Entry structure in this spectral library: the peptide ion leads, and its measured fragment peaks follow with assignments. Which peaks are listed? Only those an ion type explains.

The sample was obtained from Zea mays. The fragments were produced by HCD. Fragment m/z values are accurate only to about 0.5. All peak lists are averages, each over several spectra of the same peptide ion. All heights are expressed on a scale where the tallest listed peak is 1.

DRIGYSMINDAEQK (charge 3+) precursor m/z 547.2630
1. 948.53  0.04 y8
2. 936.54  0.08 b8
3. 824.47  0.22 b7 iso1
4. 823.51  1.00 b7
5. 818.52  0.05 y7 iso1
6. 817.54  0.30 y7
7. 805.51  0.07 b7-H2O
8. 800.54  0.08 y7-NH3
9. 705.48  0.14 y6 iso1
10. 704.49  0.94 y6
11. 693.47  0.12 b6 iso1
12. 692.48  0.62 b6
13. 687.39  0.18 y6-NH3
14. 674.44  0.33 b6-H2O or b12-H2O++
15. 664.46  0.14 a6
16. 605.43  0.15 b5
17. 590.40  0.24 y5
18. 577.40  0.10 a5
19. 475.39  0.23 y4
20. 442.34  0.06 b4
21. 404.33  0.05 y3
22. 386.33  0.13 y3-H2O
23. 385.28  0.05 b3
24. 275.23  0.15 y2
25. 257.22  0.10 y2-H2O
26. 255.20  0.06 b2-NH3
27. 147.14  0.08 y1
28. 136.05  0.14 Y immonium
ID confidence: firm

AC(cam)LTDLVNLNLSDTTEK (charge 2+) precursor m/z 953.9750
1. 1563.87  0.15 y14 iso1
2. 1562.87  0.17 y14
3. 1462.86  0.17 y13 iso1
4. 1461.84  0.20 y13
5. 1347.80  0.13 y12 iso1
6. 1346.81  0.17 y12
7. 1234.67  0.33 y11 iso1
8. 1233.72  0.57 y11
9. 1216.71  0.08 y11-NH3
10. 1135.65  0.56 y10 iso1
11. 1134.65  1.00 y10
12. 1118.62  0.08 y10-NH3 iso1
13. 1117.65  0.18 y10-NH3
14. 1021.58  0.14 y9 iso1
15. 1020.59  0.26 y9
16. 908.53  0.25 y8 iso1
17. 907.54  0.60 y8
18. 890.55  0.11 y8-NH3
19. 794.50  0.10 y7 iso1
20. 793.50  0.23 y7
21. 681.43  0.15 y6 iso1
22. 680.41  0.46 y6
23. 593.35  0.23 y5
24. 478.32  0.36 y4
25. 377.30  0.14 y3
26. 276.19  0.10 y2
27. 258.19  0.09 y2-H2O
ID confidence: firm

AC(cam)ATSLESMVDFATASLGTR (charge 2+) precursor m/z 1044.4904
1. 1685.81  0.19 y16 iso1
2. 1684.93  0.23 y16
3. 1598.88  0.15 y15 iso1
4. 1597.88  0.24 y15
5. 1485.84  0.35 y14 iso1
6. 1484.82  0.72 y14
7. 1356.72  0.37 y13 iso1
8. 1355.73  1.00 y13
9. 1269.71  0.17 y12 iso1
10. 1268.71  0.48 y12
11. 1138.73  0.34 y11 iso1
12. 1137.63  0.84 y11
13. 1039.55  0.30 y10 iso1
14. 1038.57  0.95 y10
15. 924.63  0.22 y9 iso1
16. 923.58  0.70 y9
17. 776.51  0.40 y8
18. 705.47  0.34 y7
19. 604.42  0.29 y6 or b6
20. 586.42  0.13 y6-H2O or b6-H2O
21. 533.36  0.28 y5
22. 515.30  0.15 y5-H2O
23. 473.24  0.18 b5-H2O
24. 446.37  0.14 y4
25. 333.19  0.33 y3
26. 315.19  0.15 y3-H2O
27. 303.17  0.16 b3
28. 232.18  0.25 b2
29. 204.14  0.16 a2
30. 175.12  0.23 y1
ID confidence: firm